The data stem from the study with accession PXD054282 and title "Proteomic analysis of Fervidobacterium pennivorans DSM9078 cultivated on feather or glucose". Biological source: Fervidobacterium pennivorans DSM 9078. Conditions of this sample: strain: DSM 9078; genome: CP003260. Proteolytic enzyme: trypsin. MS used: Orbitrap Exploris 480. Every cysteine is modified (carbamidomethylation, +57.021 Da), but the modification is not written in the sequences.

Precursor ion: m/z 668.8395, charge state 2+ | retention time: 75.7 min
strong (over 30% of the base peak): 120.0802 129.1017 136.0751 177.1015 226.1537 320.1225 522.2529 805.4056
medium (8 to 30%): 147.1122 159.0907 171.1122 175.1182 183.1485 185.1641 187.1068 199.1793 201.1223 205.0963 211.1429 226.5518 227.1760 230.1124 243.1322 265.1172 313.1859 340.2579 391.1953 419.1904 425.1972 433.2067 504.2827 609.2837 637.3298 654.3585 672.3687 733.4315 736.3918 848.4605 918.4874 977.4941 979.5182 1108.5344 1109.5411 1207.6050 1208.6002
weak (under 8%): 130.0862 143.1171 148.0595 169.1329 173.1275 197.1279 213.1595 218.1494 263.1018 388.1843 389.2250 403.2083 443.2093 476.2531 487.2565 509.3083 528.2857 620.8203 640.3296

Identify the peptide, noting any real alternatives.
GFDVLPVSPKYD, firm, 99%

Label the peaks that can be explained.
mz,ion
320.12,b3
805.41,y7
136.08,imm(Y)
522.25,y4
120.08,imm(F)
177.10,a2
205.10,b2
609.28,y5
391.20,a4
419.19,b4
918.49,y8
313.19,SPK internal
672.37,PVSPKY internal
425.20,y3
509.31,PVSPK internal
640.33,y11(2+)
403.21,y7(2+)

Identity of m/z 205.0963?
The peak at m/z 205.0963 is the ion b2, which here means the first 2 residues (GF), charge 1+.

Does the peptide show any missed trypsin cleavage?
1 left uncut: after K10.

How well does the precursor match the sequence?
Computed m/z 668.8428, giving -4.9 ppm error.

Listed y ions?
y3, y4, y5, y7, y8 and y11.